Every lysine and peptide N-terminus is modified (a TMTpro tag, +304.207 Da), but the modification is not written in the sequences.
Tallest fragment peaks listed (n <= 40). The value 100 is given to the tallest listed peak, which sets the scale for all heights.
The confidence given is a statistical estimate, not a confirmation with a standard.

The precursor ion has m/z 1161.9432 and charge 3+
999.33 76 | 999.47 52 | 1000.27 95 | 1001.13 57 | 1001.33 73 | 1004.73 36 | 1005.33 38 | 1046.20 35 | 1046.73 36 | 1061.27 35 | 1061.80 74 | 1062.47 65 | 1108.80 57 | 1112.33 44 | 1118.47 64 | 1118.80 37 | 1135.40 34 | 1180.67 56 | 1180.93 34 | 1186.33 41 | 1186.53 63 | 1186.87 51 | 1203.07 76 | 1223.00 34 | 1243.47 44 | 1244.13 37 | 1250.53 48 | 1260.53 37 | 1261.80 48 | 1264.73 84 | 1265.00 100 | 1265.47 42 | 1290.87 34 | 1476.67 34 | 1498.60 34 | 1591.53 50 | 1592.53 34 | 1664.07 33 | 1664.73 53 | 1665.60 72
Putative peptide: FNKEQQNAFYEILHLPNLN[+0.9840]EEQR - 15%; else FNKEQQNAFYEILHLPN[+0.9840]LNEEQR - 10%; else FNKEQQN[+0.9840]AFYEILHLPNLNEEQR - 5%; else FNKEQQNAFYEILHLPNLNEEQ[+0.9840]R - 5%
The peaks do not settle the modification site.
Precursor neutral mass: 3482.808 Da
Ion assignments under the best match: y8 = 1000.27; y8 isotope = 1001.13; b11^2 = 1004.73; b12^2 = 1061.27; b14^2 = 1186.53; y10 = 1250.53; y12 = 1476.67; b21^2 = 1591.53

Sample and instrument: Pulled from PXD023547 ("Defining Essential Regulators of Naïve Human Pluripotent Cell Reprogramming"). The sample was obtained from Homo sapiens. Conditions of this sample: material: pluripotent stem cell chromatin; extract: anti-PCGF3+5 chromatin immunoprecipitation (RIME). enzyme=trypsin. Spectra from Orbitrap Fusion Lumos, fragmentation method CID. Fragment masses are of low resolution, good to about 0.5 m/z.